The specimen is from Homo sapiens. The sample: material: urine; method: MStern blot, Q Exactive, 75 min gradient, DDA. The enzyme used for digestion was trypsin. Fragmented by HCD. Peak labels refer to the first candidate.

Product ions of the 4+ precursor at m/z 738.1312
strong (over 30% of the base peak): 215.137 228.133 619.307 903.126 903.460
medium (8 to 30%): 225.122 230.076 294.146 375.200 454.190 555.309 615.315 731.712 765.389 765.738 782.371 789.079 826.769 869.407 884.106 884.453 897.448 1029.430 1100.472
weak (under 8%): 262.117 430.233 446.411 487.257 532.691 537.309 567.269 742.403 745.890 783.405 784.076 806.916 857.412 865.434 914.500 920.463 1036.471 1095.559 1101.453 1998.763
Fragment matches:
m/z 430.233: y4+
m/z 487.257: y5+ +G
m/z 615.315: y7+ +GA
m/z 914.500: y10+ +SLV
m/z 742.403: y15++
m/z 806.916: y16++ +E
m/z 731.712: y21+++
m/z 765.389: y22+++ +T
m/z 789.079: y23+++ +A
m/z 826.769: y24+++ +L
m/z 884.106: y26+++ +GD
m/z 903.126: y27+++ +G
m/z 225.122: b2-H2O+
m/z 454.190: b5-H2O+
m/z 567.269: b6-H2O+
m/z 215.137: a2+
m/z 228.133: int LGG
m/z 230.076: int GGD
m/z 903.460: y27+++ isotope
Peptide: ELGGDLATPRTPEEAQRVDSLVGAGPASR
Reliability: 0.90
Modified residues: none; Molecular formula: C123H205N39O45; Precursor error: +0.2 ppm; Source protein: Endosialin (CD248, Q9HCU0); Species: Homo sapiens; Observed mass: 2948.496 Da